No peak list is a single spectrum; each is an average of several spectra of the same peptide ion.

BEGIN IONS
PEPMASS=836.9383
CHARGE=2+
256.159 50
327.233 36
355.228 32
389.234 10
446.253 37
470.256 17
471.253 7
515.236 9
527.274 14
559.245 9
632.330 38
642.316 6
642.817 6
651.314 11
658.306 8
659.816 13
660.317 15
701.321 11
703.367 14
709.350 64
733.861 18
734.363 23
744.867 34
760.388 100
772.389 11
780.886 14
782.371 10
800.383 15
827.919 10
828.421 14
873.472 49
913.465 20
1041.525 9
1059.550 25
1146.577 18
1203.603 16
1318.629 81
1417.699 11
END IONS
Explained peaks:
b3 256.159
a4 327.233
b4 355.228
y3 389.234
y4 446.253
b5 470.256
b5 iso1 471.253
b6 527.274
y5 632.330
y12++ 659.816
y12++ iso1 660.317
y6 703.367
y13++ 709.350
y14++ 744.867
y7 760.388
a8 772.389
b8-H2O 782.371
b8 800.383
prec-H2O++ 827.919
prec-NH3++ 828.421
y8 873.472
b9 913.465
b11 1041.525
y9 1059.550
y10 1146.577
y11 1203.603
y12 1318.629
y13 1417.699
Sequence: LAAVN[Deamidated]GSWLGAWGLEK
Match probability: 0.99
Modifications: deamidation on N5
Molecular formula: C78H117N19O22
Explained intensity: 87%
Cleavages seen: 12 of 15
Order not fixed by the main ion series: L1-A2, L14-K16

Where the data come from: The sample originates from Zea mays. Fragmentation type: CID.